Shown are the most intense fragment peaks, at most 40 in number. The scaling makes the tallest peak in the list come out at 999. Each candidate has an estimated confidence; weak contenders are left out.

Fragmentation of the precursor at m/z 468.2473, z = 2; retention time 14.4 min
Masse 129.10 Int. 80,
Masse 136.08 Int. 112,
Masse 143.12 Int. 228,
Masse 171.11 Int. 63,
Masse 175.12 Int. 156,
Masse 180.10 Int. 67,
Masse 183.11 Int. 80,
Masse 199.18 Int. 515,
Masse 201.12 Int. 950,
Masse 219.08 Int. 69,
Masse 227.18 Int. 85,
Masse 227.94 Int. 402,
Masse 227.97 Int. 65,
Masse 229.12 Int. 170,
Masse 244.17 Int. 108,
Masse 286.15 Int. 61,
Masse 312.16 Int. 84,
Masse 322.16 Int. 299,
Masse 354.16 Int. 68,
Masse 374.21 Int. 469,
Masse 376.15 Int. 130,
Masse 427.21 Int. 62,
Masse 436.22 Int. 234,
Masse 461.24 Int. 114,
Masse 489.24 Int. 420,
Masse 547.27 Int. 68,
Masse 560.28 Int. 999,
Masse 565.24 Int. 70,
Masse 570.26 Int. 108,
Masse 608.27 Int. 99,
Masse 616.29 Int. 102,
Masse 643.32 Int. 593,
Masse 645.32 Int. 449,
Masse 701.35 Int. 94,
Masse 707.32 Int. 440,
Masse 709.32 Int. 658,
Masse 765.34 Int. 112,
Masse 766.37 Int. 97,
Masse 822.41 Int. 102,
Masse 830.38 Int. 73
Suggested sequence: LITM[+15.9949]EQGK - 0.98
Modified residues: oxidation on M4 | Molecular formula: C39H70N10O14S | Monoisotopic mass: 934.4794 Da | Share of listed intensity explained: 23% | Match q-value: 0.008 | Precursor neutral mass: 934.480 Da
Peaks accounted for:
m/z 129.10: y1-H2O
m/z 199.18: a2
m/z 227.18: b2
m/z 461.24: y4
m/z 608.27: y5
m/z 645.32: y6-CH4SO
m/z 709.32: y6
m/z 822.41: y7

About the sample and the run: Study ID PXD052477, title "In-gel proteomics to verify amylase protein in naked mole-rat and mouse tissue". The study covers Mus musculus and Heterocephalus glaber. The protease here was trypsin. Mass spectrometer: Orbitrap Exploris 480. Fragmentation method: HCD.